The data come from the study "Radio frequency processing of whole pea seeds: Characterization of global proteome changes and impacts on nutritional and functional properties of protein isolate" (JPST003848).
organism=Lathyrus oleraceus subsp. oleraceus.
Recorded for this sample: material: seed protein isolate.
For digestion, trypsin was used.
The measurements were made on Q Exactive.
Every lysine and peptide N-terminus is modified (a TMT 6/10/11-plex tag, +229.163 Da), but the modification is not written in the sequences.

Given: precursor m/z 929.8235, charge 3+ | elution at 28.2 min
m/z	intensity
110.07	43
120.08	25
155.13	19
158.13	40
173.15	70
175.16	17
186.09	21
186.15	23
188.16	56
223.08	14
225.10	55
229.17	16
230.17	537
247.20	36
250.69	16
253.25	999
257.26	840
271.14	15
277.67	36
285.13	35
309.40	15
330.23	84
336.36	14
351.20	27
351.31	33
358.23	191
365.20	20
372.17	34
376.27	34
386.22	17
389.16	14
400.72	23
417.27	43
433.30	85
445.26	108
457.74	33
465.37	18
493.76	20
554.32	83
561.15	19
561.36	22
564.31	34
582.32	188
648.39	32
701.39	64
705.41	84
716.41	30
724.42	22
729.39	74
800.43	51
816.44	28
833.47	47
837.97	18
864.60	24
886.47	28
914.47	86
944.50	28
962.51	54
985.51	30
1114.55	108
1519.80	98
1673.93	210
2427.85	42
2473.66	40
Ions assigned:
y(1)	376.27
y(2)	433.30
y(3)	561.36
y(4)	648.39
y(5)	705.41
y(6)	833.47
y(7)	962.51
y(9)^2	724.42
y(11)	1673.93
b(1)	358.23
b(2)	445.26
b(3)	582.32
b(4)	729.39
b(4)^2	365.20
b(5)	800.43
b(5)^2	400.72
b(6)	914.47
b(6)^2	457.74
b(7)	985.51
b(8)	1114.55
y(6)-NH3	816.44
y(7)-H2O	944.50
b(3)-H2O	564.31
a(1)	330.23
a(2)	417.27
a(3)	554.32
a(4)	701.39
a(6)	886.47
int(SHF)	372.17
H immonium	110.07
F immonium	120.08
cleaved tag	230.17
Likeliest peptide: QSHFANAEPEQKEQGSQGK (prob. 0.99)
Chemical formula: C111[13C]12H194N31[15N]3O39
Matched intensity: 48%
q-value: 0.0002
Species: Pisum sativum
Observed mass: 2786.449 Da
Order not fixed by the main ion series: P9-E10, Q11-K12